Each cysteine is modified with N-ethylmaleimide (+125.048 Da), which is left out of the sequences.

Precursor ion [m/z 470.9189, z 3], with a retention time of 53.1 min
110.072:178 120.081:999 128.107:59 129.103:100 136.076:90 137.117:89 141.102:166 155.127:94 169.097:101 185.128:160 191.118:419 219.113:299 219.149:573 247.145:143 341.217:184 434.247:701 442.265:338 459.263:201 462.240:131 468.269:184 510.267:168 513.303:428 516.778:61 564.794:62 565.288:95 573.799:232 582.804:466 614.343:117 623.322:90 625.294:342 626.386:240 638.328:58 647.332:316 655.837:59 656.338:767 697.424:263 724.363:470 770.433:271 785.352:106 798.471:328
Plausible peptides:
#1 VFNDHTALATGVR(+10): near certain
Modified residues: a heavy SILAC label on R13 | Molecular formula: C55[13C]6H97N15[15N]4O19 | Precursor mass error: +4.1 ppm | Share of listed intensity explained: 61% | Backbone bonds with an ion: 10 of 12 | Taxon: Drosophila melanogaster | Precursor neutral mass: 1409.735 Da | Order not fixed by the main ion series: N3-D4, G11-V12
Ion assignments: 110.072 imm H | 120.081 imm F | 185.128 y(1) | 219.149 a(2) | 247.145 b(2) | 341.217 y(3) | 442.265 y(4) | 459.263 y(9)-H2O++ | 468.269 y(9)++ | 513.303 y(5) | 516.778 y(10)-H2O++ | 573.799 y(11)-H2O++ | 582.804 y(11)++ | 626.386 y(6) | 647.332 y(12)-H2O++ | 656.338 y(12)++ | 697.424 y(7) | 785.352 b(7) | 798.471 y(8)

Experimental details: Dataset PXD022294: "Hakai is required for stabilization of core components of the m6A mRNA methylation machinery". Derived from Drosophila melanogaster. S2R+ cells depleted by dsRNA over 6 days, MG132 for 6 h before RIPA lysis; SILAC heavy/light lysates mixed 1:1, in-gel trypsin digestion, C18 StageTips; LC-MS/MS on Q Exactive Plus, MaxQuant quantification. Sample details: strain: S2R+; material: cells; silac mix: Hakai knockdown (heavy) vs lacZ control knockdown (light), forward. The digesting enzyme was trypsin. MS instrument: Q Exactive Plus | fragmentation: HCD.